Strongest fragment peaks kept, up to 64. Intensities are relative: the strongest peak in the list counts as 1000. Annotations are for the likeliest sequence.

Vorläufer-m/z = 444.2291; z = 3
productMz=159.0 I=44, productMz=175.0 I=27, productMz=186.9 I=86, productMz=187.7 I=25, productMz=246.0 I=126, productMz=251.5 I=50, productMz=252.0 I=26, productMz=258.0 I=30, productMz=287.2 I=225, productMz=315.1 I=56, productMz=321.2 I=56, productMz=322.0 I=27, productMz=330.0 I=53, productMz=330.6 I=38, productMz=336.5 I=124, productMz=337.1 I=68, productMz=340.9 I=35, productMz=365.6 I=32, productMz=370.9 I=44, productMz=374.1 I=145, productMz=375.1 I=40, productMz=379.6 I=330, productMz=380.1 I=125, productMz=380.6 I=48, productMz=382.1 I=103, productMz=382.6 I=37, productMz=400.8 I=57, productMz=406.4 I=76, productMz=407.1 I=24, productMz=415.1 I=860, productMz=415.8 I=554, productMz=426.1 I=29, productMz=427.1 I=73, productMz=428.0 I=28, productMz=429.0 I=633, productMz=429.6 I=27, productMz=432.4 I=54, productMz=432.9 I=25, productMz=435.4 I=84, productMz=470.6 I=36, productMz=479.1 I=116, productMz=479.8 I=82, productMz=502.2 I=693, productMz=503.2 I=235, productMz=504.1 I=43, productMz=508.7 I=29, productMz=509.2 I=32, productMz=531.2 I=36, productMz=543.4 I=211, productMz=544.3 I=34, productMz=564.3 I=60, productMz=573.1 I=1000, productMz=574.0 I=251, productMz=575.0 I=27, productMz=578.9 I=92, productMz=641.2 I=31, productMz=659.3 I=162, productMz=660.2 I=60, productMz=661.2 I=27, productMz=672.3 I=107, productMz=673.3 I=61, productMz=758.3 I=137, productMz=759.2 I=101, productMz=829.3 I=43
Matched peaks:
246.0,y2
374.1,y4
336.5,y7^2
379.6,b7^2
415.1,b8^2
479.1,b9^2
543.4,b11^2
375.1,y4 13C
Call: [+42.0106]-MQSATVPAEGAVK (55%) or other (45%)

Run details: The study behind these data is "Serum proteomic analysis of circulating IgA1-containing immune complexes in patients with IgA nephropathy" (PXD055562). The sample was taken from Homo sapiens. The digest was prepared with trypsin. Measured on LTQ Orbitrap Velos. Fragment tolerance: 0.5 m/z.